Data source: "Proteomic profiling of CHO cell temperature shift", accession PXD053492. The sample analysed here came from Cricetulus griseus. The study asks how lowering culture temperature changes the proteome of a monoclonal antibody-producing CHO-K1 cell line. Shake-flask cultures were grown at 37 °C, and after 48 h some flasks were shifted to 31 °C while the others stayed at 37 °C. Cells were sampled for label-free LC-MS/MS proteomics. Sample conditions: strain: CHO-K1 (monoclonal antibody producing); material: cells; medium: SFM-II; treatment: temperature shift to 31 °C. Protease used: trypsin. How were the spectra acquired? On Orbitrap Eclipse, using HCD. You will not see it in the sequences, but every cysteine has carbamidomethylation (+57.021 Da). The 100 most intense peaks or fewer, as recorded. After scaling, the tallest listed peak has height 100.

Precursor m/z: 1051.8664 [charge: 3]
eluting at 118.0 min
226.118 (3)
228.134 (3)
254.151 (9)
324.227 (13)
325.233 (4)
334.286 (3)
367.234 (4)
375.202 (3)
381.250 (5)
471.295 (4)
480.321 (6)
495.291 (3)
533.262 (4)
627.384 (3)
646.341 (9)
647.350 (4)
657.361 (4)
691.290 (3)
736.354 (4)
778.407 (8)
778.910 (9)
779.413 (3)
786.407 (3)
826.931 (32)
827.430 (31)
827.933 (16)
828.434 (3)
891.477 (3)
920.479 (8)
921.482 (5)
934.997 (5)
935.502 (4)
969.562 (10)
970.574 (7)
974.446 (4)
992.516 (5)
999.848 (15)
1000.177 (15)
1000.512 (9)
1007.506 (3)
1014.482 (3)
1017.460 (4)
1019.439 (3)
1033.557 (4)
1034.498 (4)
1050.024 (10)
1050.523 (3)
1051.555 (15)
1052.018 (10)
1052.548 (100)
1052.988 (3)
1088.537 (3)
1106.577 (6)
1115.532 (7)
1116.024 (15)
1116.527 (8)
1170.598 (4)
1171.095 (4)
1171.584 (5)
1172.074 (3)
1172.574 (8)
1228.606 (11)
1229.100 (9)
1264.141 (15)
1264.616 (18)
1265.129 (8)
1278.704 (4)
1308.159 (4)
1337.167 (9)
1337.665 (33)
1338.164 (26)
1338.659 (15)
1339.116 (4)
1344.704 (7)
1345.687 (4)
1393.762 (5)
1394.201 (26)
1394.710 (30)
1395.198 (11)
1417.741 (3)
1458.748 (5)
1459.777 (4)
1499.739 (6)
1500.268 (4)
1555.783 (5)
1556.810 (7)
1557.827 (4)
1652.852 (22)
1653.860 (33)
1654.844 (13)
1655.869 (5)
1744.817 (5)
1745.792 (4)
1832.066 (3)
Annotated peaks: nothing assigned
Candidate: no peptide assigned
Neutral mass: 3152.577 Da